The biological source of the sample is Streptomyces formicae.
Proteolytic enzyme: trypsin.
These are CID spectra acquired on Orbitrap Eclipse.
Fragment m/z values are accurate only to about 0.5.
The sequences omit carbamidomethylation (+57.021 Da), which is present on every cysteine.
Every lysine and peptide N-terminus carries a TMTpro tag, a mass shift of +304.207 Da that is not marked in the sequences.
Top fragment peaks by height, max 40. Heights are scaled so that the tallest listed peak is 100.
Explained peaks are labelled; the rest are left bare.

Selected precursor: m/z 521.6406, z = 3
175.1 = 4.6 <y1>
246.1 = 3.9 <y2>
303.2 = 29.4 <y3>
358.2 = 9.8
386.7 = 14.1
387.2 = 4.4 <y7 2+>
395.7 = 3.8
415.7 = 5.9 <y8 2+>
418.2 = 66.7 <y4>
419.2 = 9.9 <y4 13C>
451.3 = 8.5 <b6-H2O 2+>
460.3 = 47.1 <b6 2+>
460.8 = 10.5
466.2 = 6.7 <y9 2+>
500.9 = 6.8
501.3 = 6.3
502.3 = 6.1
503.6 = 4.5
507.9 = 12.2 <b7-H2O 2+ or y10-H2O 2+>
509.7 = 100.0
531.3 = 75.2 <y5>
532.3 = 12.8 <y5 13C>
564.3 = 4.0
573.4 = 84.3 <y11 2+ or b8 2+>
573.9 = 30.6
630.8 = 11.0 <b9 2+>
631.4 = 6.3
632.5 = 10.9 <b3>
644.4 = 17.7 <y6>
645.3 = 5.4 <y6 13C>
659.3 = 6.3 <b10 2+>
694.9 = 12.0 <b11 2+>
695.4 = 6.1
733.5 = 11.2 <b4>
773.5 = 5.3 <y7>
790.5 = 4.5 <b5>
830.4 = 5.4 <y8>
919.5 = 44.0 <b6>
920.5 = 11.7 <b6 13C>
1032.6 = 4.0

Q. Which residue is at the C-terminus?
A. R, that is, arginine.

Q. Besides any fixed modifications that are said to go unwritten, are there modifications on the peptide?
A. No reportable modification.

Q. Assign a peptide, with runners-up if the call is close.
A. LLTTGELLDGAR
Posterior probability: 0.99

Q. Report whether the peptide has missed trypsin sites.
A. No missed sites.

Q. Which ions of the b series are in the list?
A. b3, b4, b5, b6, b9, b10 and b11.

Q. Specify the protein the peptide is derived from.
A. TolB protein (KY5_0227c, A0A291Q171), residues 756 to 767.

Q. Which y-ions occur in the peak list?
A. y1, y2, y3, y4, y5, y6, y7, y8 and y9.